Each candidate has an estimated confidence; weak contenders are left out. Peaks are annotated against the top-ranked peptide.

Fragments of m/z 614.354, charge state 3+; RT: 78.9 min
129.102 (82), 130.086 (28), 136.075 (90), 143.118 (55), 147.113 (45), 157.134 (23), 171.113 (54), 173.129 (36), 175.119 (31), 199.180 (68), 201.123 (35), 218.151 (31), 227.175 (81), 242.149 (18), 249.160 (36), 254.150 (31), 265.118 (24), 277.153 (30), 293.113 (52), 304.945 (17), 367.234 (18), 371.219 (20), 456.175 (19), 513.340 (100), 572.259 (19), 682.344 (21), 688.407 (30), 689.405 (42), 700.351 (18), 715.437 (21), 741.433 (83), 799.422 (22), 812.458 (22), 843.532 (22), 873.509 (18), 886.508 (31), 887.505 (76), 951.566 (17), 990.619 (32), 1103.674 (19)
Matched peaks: y5 = 513.34 | y7 = 741.43 | y1-H2O = 129.10 | y1 = 147.11 | a2 = 173.13 | b2 = 201.12 | int PGV = 254.15 | y1-NH3 = 130.09 | b8-H2O = 799.42 | y7^2 = 371.22 | int PGVL = 367.23 | b7-H2O = 700.35
Match: VTLDTSTVVLAPMPGVLK [0.90]
Modifications: none
Intensity explained: 34%
Cleavages seen: 4 of 17
Source protein: Propionyl-CoA carboxylase alpha chain, mitochondrial (DPMN_138067, A0A9D4JEA1)
Residues: 625-642
Precursor neutral mass: 1840.040 Da

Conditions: The analysed material came from Dreissena polymorpha. Cleavage enzyme: trypsin. What were the spectra measured on? Q Exactive.